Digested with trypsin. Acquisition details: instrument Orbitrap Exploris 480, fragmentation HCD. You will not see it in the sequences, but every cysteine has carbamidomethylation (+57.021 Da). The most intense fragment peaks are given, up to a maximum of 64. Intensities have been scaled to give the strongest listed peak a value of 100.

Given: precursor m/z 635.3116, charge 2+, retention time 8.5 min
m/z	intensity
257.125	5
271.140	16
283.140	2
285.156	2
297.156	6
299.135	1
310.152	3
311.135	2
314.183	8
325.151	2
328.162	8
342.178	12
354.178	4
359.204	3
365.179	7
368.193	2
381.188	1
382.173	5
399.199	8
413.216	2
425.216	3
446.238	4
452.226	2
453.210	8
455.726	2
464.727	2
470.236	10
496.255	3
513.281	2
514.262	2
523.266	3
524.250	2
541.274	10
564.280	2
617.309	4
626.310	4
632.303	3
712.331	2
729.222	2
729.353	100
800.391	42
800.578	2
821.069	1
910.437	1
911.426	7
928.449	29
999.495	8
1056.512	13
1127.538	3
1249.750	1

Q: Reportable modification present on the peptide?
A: Nope.

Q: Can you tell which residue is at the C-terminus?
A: Arginine, symbol R.

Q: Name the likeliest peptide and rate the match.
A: AAAGAQAPGEAEAR (near certain, 99%)

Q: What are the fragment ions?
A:
internal-GAQ 257.125
b4 271.140
internal-QAP 297.156
a5 314.183
internal-AGAQ 328.162
b5 342.178
internal-QAPG 354.178
y7^2+ 365.179
internal-AQAP 368.193
y4 446.238
b6-18 452.226
b6-17 453.210
y9-18^2+ 455.726
y9^2+ 464.727
b6 470.236
a7 513.281
b7-18 523.266
b7-17 524.250
b7 541.274
y12^2+ 564.280
precursor-18^2+ 626.310
y6 632.303
y7-17 712.331
y7 729.353
y8 800.391
y9-18 910.437
y9-17 911.426
y9 928.449
y10 999.495
y11 1056.512
y12 1127.538

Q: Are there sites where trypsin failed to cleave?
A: Count: 0.